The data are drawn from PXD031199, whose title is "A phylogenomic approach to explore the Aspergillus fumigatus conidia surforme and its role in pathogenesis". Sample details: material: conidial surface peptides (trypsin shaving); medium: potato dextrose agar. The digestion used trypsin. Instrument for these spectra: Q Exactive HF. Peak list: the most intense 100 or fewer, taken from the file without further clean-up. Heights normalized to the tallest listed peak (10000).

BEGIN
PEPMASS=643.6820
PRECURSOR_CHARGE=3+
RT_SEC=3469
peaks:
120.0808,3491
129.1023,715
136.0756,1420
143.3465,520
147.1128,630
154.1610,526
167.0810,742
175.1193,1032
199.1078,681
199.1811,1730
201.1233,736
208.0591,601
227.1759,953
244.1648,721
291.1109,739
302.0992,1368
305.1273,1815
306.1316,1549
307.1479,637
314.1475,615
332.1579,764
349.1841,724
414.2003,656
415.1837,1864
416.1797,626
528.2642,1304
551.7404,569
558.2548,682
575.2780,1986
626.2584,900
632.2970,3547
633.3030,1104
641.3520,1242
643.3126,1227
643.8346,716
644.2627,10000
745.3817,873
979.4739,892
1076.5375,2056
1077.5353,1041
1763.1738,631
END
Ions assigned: 175.1193 y1; 349.1841 y3; 575.2780 y5; 632.2970 y6; 745.3817 y7; 979.4739 y9; 1076.5375 y10; 227.1759 b2; 641.3520 b6; 332.1579 y3-NH3; 558.2548 y5-NH3; 199.1811 a2; 302.0992 DDA internal; 415.1837 IDDA internal; 120.0808 imm F; 633.3030 y6 iso1; 1077.5353 y10 iso1
Putative IDs:
1) ILIDDAIVPSFLGPESSR - 99%
PTMs: none
Molecular formula: C87H141N21O28
Calculated monoisotopic mass: 1928.0255 Da
Precursor mass error: -0.7 ppm
Explained intensity: 46%
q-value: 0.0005
Order not shown by the fragments: I3-A6, I7-V8, S10-F11, P14-E15